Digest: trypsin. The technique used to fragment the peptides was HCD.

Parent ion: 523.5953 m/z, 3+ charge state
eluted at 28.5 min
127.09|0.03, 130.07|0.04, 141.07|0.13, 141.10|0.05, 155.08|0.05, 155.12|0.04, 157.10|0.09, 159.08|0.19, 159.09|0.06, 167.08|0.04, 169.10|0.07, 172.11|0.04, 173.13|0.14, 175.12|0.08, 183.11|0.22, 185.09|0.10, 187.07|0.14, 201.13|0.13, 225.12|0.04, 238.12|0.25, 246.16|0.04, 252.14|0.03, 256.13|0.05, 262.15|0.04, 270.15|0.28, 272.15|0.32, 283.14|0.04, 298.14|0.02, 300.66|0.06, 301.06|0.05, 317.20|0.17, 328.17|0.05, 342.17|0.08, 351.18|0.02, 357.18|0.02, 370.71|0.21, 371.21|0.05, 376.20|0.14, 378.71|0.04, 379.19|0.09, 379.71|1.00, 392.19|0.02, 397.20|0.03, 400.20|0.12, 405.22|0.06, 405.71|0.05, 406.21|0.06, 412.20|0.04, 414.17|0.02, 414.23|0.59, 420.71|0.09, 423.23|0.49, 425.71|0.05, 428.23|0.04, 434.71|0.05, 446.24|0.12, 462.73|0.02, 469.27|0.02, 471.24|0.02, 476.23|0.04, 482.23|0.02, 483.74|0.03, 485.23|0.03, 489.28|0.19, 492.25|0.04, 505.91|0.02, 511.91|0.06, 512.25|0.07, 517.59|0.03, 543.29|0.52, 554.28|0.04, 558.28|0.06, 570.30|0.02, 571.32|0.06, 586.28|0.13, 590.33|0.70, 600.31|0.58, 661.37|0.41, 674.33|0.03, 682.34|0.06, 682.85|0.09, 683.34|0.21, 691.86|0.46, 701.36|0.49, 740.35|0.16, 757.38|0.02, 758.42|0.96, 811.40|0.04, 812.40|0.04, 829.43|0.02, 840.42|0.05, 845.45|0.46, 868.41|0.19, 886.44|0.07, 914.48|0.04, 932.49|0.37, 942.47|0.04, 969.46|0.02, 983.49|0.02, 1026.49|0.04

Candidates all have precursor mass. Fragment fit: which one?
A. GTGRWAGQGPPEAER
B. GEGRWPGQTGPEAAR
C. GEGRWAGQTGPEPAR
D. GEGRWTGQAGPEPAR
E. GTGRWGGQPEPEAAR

B, peptide GEGRWPGQTGPEAAR. Matched b and y ion counts: 3 for A, 25 for B, 10 for C, 9 for D and 9 for E.

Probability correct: 99%
Assigned peaks: 159.08 (a2), 159.09 (Imm-W), 175.12 (y1), 187.07 (b2), 238.12 (int TGP-H2O), 246.16 (y2), 256.13 (int TGP), 272.15 (y5++), 283.14 (int PGQ), 298.14 (int PEA), 300.66 (y6++), 317.20 (y3), 342.17 (b6++), 351.18 (y7++), 400.20 (b4), 406.21 (y8-H2O++), 425.71 (b8-H2O++), 428.23 (y4-H2O), 434.71 (b8++), 446.24 (y4), 476.23 (b9-H2O++), 483.74 (y10-NH3++), 485.23 (b9++), 492.25 (y10++), 517.59 (prec-H2O+++), 543.29 (y5), 558.28 (a5), 586.28 (b5), 600.31 (y6), 682.85 (y13-H2O++), 691.86 (y13++), 701.36 (y7), 740.35 (b7), 812.40 (y8-NH3), 829.43 (y8), 840.42 (a8), 868.41 (b8), 886.44 (y9), 969.46 (b9), 983.49 (y10), 1026.49 (b10)